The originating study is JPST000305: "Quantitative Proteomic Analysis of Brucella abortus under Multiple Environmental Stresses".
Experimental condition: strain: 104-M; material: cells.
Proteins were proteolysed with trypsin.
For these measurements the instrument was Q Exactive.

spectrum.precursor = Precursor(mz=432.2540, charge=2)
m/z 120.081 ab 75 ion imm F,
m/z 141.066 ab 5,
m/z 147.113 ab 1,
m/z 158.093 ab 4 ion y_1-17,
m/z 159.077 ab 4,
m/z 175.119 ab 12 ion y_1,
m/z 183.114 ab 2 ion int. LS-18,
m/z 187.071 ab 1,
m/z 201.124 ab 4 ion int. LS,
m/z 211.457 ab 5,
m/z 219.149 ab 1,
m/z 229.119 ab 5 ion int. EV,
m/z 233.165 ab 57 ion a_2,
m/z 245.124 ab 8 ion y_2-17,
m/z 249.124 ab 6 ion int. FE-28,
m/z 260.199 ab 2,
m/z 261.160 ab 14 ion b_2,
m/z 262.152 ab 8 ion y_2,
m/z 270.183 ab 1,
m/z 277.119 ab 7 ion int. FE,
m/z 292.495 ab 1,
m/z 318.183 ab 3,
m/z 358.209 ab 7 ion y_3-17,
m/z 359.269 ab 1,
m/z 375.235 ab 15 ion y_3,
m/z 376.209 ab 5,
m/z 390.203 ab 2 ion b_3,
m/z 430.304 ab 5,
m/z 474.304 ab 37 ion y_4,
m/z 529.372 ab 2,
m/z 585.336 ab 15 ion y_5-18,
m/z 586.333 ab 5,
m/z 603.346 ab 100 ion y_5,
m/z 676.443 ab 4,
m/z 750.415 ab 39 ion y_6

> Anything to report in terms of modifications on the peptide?
Nope.

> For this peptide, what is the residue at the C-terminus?
The residue is arginine (R).

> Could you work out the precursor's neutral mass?
It is 862.493 Da, since (m/z − 1.00728) × 2 gives that value.

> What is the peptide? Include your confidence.
LFEVLSR 99%

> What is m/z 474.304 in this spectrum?
Peak m/z 474.304 -> y_4: the last 4 residues (VLSR), charge 1+.